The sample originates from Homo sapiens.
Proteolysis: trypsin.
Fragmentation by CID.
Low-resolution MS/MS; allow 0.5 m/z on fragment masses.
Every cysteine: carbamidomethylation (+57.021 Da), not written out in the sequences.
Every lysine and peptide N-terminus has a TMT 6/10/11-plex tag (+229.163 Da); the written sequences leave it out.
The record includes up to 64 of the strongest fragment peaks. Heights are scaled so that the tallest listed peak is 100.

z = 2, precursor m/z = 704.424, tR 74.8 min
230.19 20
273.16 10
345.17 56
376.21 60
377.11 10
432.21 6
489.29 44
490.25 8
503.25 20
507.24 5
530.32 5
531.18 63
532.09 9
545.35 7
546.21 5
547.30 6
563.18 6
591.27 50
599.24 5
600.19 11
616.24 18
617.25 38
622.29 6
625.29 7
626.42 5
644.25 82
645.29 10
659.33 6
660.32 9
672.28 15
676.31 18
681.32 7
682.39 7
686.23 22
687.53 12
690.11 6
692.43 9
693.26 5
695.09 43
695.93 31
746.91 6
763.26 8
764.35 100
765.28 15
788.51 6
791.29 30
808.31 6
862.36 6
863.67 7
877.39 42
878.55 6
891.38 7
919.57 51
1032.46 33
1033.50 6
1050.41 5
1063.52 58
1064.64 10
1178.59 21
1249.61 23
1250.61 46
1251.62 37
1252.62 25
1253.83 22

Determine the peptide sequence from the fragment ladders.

Precursor: m/z 704.424; charge: 2+; neutral mass: 1406.833 Da.

The y-ion series, read from the C-terminus, with a start of 19.018 (water plus a proton):
y1 376.21: +357.19 = K(+229.16)
y2 489.29: +113.08 = L/I
y3 617.25: +127.96 = Q
y4 764.35: +147.10 = F
y5 877.39: +113.04 = L/I
y6 1063.52: +186.13 = W
Last y ion to MH+: 344.32 = D with the terminal +229.16

b series (read from the N-terminus; start 1.007, a proton):
b1 345.17: +344.16 = D with the terminal +229.16
b2 531.18: +186.01 = W
b3 644.25: +113.07 = L/I
b4 791.29: +147.04 = F
b6 1032.46: +241.17 = tentatively L/I + Q, order unknown
From the end of the b ladder to the whole peptide (MH+, less water): 357.37 = K(+229.16)

Peptide: DWIFQLK | calculated mass: 1406.833 Da. Note that the steps do not separate L from I.

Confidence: firm
Peak labels: y1 +K at 376.21 | y2 +L at 489.29 | y3 +Q at 617.25 | y4 +F at 764.35 | y5 +I at 877.39 | y6 +W at 1063.52 | b1 +D at 345.17 | b2 +W at 531.18 | b3 +I at 644.25 | b4 +F at 791.29 | b6 +QL at 1032.46 | y3-18 at 599.24 | y3-17 at 600.19 | a2 at 503.25 | a3 at 616.24 | a4 at 763.26 | a5 at 891.38 | precursor-18^2 at 695.09 | y1+i at 377.11 | y2+i at 490.25 | b2+i at 532.09 | b3+i at 645.29 | y4+i at 765.28 | y5+i at 878.55 | b6+i at 1033.50 | y6+i at 1064.64